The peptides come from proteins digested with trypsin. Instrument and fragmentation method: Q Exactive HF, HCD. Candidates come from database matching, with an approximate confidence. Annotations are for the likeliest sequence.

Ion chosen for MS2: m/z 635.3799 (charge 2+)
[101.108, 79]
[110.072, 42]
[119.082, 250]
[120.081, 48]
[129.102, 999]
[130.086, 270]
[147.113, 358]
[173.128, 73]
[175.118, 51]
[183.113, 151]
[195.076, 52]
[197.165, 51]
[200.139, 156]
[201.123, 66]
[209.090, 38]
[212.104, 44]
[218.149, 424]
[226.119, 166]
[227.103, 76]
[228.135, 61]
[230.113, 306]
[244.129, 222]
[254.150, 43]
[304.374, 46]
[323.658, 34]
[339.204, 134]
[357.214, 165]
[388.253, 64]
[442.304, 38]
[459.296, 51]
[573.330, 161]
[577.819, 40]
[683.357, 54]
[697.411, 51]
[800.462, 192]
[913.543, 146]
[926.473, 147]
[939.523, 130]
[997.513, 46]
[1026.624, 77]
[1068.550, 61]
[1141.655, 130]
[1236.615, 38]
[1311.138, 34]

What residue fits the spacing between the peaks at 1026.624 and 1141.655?
The spacing of 115.031 matches aspartate (D), whose residue mass is 115.027.

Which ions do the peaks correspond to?
147.113  y1
218.149  y2
388.253  y4
459.296  y5
573.330  y6
800.462  y8
913.543  y9
1026.624  y10
1141.655  y11
244.129  b2
357.214  b3
697.411  b6
939.523  b9
129.102  y1-H2O
130.086  y1-NH3
200.139  y2-H2O
201.123  y2-NH3
226.119  b2-H2O
227.103  b2-NH3
339.204  b3-H2O
101.108  a1
228.135  int LN

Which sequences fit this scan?
KDLLNINAGIAK (prob. 0.99)

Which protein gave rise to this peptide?
malate dehydrogenase (PCOR1329_LOCUS30195, A0ABN9SJY1, Prorocentrum cordatum), residues 134 to 145; the same sequence is also encoded elsewhere (other genes: 3).

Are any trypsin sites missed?
1, located after K1.

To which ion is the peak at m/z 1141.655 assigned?
m/z 1141.655, ion y11, the last 11 residues (DLLNINAGIAK), charge 1+.